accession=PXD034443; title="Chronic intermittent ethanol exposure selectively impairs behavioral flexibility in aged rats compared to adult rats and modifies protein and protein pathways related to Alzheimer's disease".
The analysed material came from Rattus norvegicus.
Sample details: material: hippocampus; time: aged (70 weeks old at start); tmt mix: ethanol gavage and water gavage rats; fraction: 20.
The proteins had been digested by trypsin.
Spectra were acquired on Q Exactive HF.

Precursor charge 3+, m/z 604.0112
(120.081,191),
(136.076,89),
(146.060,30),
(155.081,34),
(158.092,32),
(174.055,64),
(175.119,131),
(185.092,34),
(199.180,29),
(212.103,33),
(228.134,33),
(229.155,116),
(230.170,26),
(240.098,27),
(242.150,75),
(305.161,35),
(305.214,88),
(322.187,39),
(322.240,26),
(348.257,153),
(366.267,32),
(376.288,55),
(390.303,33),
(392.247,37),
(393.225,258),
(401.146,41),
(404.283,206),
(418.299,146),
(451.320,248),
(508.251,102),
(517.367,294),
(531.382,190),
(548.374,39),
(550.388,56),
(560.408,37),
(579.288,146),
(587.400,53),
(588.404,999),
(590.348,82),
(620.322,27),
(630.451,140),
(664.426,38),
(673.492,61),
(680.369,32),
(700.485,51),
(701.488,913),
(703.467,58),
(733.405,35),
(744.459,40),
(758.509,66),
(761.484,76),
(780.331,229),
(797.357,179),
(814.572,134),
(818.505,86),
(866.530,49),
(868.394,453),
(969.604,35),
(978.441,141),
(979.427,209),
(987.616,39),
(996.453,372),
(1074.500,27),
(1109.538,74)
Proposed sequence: (+304.21)-VLALIQAW(+31.99)ADAFR (90%)
Mods: a TMTpro tag on the N-terminus and dioxidation on W8
Monoisotopic mass: 1809.0110 Da
Mass error: +0.4 ppm
Protein: Target of myb1 like 2 membrane trafficking protein (Tom1l2, A0A8I5ZP70)
Protein positions: 117-129
Taxon: Rattus norvegicus
Observed mass: 1809.012 Da
Order taken from the database: none
Ions assigned:
175.12	y1 +R
322.19	y2 +F
393.23	y3 +A
508.25	y4 +D
579.29	y5 +A
797.36	y6 +W(+31.99)
868.39	y7 +A
996.45	y8 +Q
1109.54	y9 +I
404.28	b1 +(+304.21)-V
517.37	b2 +L
588.40	b3 +A
701.49	b4 +L
814.57	b5 +I
158.09	y1-NH3
305.16	y2-NH3
780.33	y6-NH3
978.44	y8-H2O
979.43	y8-NH3
376.29	a1
560.41	a3
673.49	a4
242.15	internal IQ
120.08	imm. F
305.21	cleaved tag